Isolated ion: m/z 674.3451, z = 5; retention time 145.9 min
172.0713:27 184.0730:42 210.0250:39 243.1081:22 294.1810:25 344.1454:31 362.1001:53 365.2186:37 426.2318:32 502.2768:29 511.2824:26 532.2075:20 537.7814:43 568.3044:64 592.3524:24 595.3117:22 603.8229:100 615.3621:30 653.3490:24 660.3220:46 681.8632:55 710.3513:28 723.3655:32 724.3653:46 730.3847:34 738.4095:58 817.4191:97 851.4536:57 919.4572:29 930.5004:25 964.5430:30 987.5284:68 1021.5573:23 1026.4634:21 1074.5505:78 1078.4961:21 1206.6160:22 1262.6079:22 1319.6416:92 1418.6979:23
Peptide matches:
#1 KHGGVIMGAIGNAVGLMDDLVGGMSGLSDLHAFK 0.99
Modifications: none; Molecular formula: C146H239N41O44S3; Precursor error: +0.1 ppm; Intensity explained: 81%; Bond coverage: 21 of 33; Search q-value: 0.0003; Protein match: Hemoglobin subunit alpha (hba, P11251); Residues: 59-92; Protein's organism: Salmo salar; Observed mass: 3366.689 Da; Residues whose order the peaks leave open: K1-I6, M7-A9, M17-L20, G23-M24, F33-K34
Peaks accounted for:
internal GN 172.0713
internal GNA 243.1081
y2 294.1810
internal DDL 344.1454
internal MDD 362.1001
y3 365.2186
b9 2+ 426.2318
y4 502.2768
b11 2+ 511.2824
y10 2+ 537.7814
b12 2+ 568.3044
b6 592.3524
b13-NH3 2+ 595.3117
b13 2+ 603.8229
y5 615.3621
b14 2+ 653.3490
y13 2+ 660.3220
b15 2+ 681.8632
y6 730.3847
b16 2+ 738.4095
y7 817.4191
b9 851.4536
y8 930.5004
b10 964.5430
y9 987.5284
b11 1021.5573
y10 1074.5505
y12 1262.6079
y13 1319.6416
y14 1418.6979

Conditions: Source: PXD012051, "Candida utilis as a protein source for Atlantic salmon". The sample was sourced from Salmo salar. The sample: material: blood plasma. Digestion was done with trypsin. Data acquired on Q Exactive.